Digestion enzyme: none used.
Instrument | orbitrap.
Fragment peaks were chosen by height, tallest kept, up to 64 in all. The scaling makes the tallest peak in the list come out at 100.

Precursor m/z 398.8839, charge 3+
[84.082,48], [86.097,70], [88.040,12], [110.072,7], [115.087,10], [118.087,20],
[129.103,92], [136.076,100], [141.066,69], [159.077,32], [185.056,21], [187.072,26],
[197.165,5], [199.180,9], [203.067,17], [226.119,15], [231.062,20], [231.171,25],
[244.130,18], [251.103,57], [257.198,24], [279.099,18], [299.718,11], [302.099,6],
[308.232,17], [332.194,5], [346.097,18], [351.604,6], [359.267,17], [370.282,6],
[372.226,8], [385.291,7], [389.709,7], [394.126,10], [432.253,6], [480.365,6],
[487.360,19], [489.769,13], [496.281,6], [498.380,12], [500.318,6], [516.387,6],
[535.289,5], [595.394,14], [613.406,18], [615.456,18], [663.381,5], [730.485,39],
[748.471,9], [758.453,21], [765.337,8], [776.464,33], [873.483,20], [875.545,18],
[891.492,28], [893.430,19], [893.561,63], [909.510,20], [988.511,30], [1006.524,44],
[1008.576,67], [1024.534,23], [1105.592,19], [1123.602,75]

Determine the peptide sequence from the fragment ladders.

The precursor at m/z 398.8839 with charge 3+ has a neutral mass of 1193.630 Da.

y ladder from the C-terminus, baseline water + proton = 19.018:
y1 118.087: +99.069 = V
y2 231.171: +113.084 = L/I
y3 359.267: +128.096 = K
y4 487.360: +128.093 = K
y5 615.456: +128.096 = K
y6 730.485: +115.029 = D
y8 1008.576: +278.091 = perhaps D + Y, or F + M, or M + M(+15.99) (order unknown)
y9 1123.602: +115.026 = D
From the last y ion to the whole peptide (MH+): 71.04 = A

b series, read from the N-terminus, beginning at a proton (1.007):
b ion 187.072: +186.065 = perhaps W, or A + D, or E + G (order unknown)
b ion 302.099: +115.027 = D

From b 302.099, y 730.485 and the neutral mass: 163.06 = Y

matched_peptide = ADDYDKKKLV; calculated_mass = 1193.629 Da. These steps cannot tell L from I.

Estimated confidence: 0.99
Explained peaks: K-17 immonium 84.082; L/I immonium 86.097; D immonium 88.040; y1 118.087; Y immonium 136.076; a2 159.077; b2 187.072; internal DD-28 203.067; internal DD 231.062; y2 231.171; internal DK 244.130; internal DY-28 251.103; internal KK 257.198; internal DY 279.099; y5-17(2+) 299.718; b3 302.099; y5(2+) 308.232; y3 359.267; internal KKL 370.282; internal DKK 372.226; internal KKK 385.291; internal DDY 394.126; y4 487.360; y8-17(2+) 496.281; internal KKKL 498.380; internal DKKK 500.318; internal YDKK 535.289; y5 615.456; y6 730.485; y7-18 875.545; y8 1008.576; y9-18 1105.592; y9 1123.602